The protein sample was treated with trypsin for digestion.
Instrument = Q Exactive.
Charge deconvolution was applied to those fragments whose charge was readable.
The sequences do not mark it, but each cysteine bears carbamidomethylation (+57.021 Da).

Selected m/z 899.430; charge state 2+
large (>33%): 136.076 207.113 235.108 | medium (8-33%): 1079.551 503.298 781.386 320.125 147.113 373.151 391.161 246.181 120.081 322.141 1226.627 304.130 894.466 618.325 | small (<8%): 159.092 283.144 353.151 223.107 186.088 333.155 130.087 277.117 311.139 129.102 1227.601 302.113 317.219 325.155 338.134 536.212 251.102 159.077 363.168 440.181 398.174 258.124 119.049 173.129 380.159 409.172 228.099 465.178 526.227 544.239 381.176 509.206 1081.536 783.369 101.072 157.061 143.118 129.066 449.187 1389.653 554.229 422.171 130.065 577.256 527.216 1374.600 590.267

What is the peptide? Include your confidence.
- YASSYFGQLYDWAVK: 0.99

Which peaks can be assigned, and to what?
y1 147.113; y2 246.181; y3 317.219; y4 503.298; y5 618.325; y6 781.386; y7 894.466; y9 1079.551; y10 1226.627; b2 235.108; b3 322.141; b4 409.172; y1-H2O 129.102; y1-NH3 130.087; b3-H2O 304.130; b4-H2O 391.161; b5-H2O 554.229; a2 207.113; a4 381.176; internal AS 159.077; internal GQ 186.088; internal SY-CO 223.107; internal SY 251.102; internal WA 258.124; internal YF-CO 283.144; internal DW 302.113; internal YF 311.139; internal SSY-H2O 320.125; internal FGQ 333.155; internal SSY 338.134; internal DWA 373.151; internal SYF-H2O 380.159; internal SYF 398.174; internal YDW 465.178; internal YDWA 536.212; immonium Q 101.072; immonium F 120.081; immonium Y 136.076; immonium W 159.092

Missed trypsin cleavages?
No missed cleavages.